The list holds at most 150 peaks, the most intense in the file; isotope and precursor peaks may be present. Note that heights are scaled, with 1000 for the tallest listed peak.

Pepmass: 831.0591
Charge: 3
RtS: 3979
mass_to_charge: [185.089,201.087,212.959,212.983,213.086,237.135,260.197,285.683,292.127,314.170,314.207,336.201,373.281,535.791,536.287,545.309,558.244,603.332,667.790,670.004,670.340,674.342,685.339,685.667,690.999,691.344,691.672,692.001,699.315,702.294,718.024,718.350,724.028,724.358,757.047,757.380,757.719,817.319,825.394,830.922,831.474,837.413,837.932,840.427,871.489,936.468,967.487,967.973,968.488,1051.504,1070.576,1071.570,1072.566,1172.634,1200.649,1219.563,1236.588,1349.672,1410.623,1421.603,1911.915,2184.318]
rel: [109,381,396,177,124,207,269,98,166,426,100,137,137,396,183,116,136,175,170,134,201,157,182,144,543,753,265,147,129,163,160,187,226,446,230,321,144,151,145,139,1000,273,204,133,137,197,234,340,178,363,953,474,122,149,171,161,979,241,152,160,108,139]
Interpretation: AC[Trioxidation]VVHGSDLKDM[Oxidation]TPEQLDDILK [0.35]
Observed mass: 2490.155 Da
Annotation:
mz,ion
260.197,y2
373.281,y3
603.332,y5
1070.576,y9
535.791,y9++
837.932,y14++
967.487,y17++
724.028,y19+++
757.047,y20+++
558.244,b5
702.294,b7
817.319,b8
1421.603,b13
825.394,prec-NH3+++
336.201,internal-VVH
724.358,y19+++ 13C
757.380,y20+++ 13C
757.719,y20+++ 13C2
1071.570,y9 13C
1072.566,y9 13C2

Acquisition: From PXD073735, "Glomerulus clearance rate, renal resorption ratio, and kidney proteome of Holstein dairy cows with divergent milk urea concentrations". The analysed material came from Bos taurus. Experimental condition: strain: German Holstein; material: kidney cortex and medulla; medium: total mixed ration, 15% crude protein. The proteins had been digested by trypsin. These spectra were measured on Q Exactive HF.